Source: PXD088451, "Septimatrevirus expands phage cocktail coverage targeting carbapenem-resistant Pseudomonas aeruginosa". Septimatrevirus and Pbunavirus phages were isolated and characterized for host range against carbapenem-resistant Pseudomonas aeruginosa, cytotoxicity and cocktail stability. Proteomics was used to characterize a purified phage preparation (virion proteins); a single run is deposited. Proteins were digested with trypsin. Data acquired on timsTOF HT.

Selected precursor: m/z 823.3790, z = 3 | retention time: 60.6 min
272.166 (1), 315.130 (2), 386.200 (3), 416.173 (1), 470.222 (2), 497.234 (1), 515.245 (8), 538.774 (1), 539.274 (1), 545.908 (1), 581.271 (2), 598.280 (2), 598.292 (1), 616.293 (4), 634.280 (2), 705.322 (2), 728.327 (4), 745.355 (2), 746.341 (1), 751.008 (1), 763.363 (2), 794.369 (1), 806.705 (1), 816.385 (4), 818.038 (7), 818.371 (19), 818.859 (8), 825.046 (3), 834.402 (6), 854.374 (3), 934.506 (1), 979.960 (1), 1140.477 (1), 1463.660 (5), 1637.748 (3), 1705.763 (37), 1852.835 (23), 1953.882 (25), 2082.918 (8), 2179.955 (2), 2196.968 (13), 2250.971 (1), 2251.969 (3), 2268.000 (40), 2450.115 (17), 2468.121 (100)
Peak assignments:
1705.763	y16
1852.835	y17 +F
1953.882	y18 +T
2082.918	y19 +E
2196.968	y20 +N
2268.000	y21 +A
272.166	b3 +TVA
386.200	b4 +N
515.245	b5 +E
616.293	b6 +T
763.363	b7 +F
834.402	b8 +A
2179.955	b20
581.271	y10-H2O²⁺
2250.971	y21-NH3
497.234	b5-H2O
598.280	b6-H2O
745.355	b7-H2O
746.341	b7-NH3
816.385	b8-H2O
2468.121	parent
315.130	internal-ANE
2251.969	y21-NH3 M+1
Putative peptide: TVANETFAPEGGDMDIRPYDGGR
Estimated confidence: fairly confident
Formula: C104H158N30O38S | Calculated mass: 2467.1074 Da | Bond coverage: 8 of 22 | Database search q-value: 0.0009 | From protein: Internal (Core) protein (A0A6M4B765) | Residues: 617-639 | Precursor neutral mass: 2467.115 Da | Cleavage: one end was not made by the enzyme | Order taken from the database: T1-V2, P9-D20, G21-R23